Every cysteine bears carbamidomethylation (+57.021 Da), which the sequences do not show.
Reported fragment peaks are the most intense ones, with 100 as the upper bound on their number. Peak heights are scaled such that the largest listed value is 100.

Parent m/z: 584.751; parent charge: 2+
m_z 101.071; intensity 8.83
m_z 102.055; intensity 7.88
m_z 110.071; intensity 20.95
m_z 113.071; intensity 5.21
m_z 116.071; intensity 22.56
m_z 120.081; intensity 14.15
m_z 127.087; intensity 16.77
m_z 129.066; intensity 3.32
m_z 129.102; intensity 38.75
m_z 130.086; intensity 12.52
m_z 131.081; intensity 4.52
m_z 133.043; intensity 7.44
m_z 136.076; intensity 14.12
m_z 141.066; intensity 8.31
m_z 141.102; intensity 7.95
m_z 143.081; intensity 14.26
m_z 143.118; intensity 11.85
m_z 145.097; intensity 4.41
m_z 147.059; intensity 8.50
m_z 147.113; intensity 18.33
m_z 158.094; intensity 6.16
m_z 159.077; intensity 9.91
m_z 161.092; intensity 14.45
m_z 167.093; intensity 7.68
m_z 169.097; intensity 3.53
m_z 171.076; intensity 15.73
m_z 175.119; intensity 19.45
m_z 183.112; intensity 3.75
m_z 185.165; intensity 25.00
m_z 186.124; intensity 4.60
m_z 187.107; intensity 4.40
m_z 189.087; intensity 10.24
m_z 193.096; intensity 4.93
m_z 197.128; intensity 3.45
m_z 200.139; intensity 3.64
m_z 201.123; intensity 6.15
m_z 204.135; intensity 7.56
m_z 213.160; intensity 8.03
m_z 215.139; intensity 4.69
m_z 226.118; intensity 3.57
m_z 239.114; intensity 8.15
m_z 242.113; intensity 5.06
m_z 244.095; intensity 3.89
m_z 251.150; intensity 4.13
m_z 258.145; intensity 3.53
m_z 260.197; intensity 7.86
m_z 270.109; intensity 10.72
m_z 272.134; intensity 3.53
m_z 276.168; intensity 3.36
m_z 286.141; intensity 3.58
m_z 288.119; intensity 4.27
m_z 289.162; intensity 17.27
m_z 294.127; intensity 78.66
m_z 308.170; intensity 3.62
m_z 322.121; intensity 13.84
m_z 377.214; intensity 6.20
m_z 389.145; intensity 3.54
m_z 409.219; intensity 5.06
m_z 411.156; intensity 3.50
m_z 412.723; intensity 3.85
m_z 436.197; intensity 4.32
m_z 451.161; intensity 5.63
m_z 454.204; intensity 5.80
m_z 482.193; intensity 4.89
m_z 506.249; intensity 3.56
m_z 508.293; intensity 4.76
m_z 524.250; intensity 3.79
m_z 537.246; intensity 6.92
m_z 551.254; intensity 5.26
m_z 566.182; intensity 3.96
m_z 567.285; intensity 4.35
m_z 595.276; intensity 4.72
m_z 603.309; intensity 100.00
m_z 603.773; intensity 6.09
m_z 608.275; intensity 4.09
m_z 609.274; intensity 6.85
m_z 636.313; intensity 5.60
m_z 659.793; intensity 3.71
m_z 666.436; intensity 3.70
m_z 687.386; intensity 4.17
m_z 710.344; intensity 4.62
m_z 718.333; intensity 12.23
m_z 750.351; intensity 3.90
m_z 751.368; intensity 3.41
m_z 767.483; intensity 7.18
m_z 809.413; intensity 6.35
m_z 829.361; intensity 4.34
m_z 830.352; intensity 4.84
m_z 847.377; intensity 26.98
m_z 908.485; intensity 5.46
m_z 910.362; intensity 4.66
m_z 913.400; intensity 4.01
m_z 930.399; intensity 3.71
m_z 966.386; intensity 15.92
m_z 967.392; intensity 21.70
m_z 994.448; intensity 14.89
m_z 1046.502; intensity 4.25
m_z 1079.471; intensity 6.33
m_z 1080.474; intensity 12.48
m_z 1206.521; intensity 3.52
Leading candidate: [Carbamyl]-MFEDPETTR, likely, 80%
Neutral mass: 1167.487 Da
Fragment matches:
* 102.055 = E immonium
* 120.081 = F immonium
* 147.059 = a1
* 158.094 = y1-NH3
* 175.119 = y1
* 276.168 = y2
* 294.127 = a2
* 322.121 = b2
* 377.214 = y3
* 451.161 = b3
* 506.249 = y4
* 566.182 = b4
* 603.309 = y5
* 718.333 = y6
* 829.361 = y7-H2O
* 830.352 = y7-NH3
* 847.377 = y7
* 994.448 = y8

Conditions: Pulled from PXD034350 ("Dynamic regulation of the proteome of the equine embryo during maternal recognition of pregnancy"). The sample was sourced from Equus caballus. Sample conditions: material: embryo (conceptus). The protease used was trypsin. Fragmentation: HCD; instrument: Q Exactive HF.